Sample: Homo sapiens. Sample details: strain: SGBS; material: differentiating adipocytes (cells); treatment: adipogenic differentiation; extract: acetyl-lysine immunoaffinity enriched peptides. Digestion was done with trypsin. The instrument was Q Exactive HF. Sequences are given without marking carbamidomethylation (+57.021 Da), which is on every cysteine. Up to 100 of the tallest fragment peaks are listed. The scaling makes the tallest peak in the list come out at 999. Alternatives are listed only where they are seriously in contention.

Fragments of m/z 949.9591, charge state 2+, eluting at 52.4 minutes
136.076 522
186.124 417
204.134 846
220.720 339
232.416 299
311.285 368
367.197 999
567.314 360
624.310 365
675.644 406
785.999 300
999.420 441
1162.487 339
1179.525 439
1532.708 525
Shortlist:
1. [Gln->pyro-Glu]-QRQEVCQSYK[Acetyl]SLYGK	fairly high
Elemental formula: C82H127N23O27S | Error: +2.3 ppm | Matched intensity: 69% | Bonds covered: 6 of 14 | Protein: Annexin A6 (ANXA6, P08133) | Species: Homo sapiens | Measured neutral mass: 1897.904 Da | Stretches of unproven order: Q1-V5, C6-S8, S11-L12, G14-K15
Ions assigned: y2 = 204.134 | y3 = 367.197 | y5 = 567.314 | b5 = 624.310 | b8 = 999.420 | b9 = 1162.487 | b12 = 1532.708 | y2-H2O = 186.124 | immonium Y = 136.076